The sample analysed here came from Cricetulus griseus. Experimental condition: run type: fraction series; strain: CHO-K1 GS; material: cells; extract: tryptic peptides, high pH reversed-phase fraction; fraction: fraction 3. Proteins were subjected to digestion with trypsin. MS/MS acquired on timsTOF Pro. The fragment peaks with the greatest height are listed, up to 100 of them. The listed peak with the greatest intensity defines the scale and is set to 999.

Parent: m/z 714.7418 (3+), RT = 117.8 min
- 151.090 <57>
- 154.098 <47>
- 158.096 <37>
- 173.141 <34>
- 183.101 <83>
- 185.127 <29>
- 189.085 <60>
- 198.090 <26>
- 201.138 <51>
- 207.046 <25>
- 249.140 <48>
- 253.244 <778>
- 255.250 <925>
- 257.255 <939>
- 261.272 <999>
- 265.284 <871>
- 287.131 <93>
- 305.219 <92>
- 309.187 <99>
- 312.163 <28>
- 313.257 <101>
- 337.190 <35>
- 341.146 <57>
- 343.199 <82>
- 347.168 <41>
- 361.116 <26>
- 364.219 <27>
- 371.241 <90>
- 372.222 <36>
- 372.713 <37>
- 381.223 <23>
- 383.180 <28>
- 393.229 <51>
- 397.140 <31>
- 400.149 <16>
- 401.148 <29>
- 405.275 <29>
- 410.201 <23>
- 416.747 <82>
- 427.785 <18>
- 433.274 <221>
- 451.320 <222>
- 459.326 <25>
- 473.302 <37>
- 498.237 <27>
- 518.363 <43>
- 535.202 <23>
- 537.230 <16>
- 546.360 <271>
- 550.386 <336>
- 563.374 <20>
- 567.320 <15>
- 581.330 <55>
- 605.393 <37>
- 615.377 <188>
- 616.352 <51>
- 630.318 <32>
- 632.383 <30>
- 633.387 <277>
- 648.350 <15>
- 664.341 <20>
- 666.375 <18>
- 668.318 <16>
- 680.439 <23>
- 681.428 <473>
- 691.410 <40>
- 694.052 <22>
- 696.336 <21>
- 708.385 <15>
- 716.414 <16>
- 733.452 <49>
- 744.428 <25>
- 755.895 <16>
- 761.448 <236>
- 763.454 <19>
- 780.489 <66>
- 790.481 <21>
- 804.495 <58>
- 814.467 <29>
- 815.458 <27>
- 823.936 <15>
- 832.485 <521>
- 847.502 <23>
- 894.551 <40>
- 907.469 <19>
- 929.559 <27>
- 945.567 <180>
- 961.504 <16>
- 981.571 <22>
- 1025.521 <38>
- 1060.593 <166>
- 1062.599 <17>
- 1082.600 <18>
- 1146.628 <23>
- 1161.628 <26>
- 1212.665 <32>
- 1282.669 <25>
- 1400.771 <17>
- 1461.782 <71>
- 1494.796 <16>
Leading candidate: [+304.2071]-QLSQALDTSNVMVK[+304.2071], firm, 99%
Modified residues: a TMTpro tag on the N-terminus and a TMTpro tag on K14; Cleavages seen: 12 of 13; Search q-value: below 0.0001
Explained peaks: a1 at 405.275 | b1 at 433.274 | y1 at 451.320 | a2 at 518.363 | b2 at 546.360 | y2 at 550.386 | a3 at 605.393 | b3-H2O at 615.377 | b3 at 633.387 | y3 at 681.428 | a4 at 733.452 | b4-NH3 at 744.428 | b4 at 761.448 | y4 at 780.489 | b5-H2O at 814.467 | b5-NH3 at 815.458 | b5 at 832.485 | b6 at 945.567 | y6 at 981.571 | b7 at 1060.593 | b8 at 1161.628 | b11 at 1461.782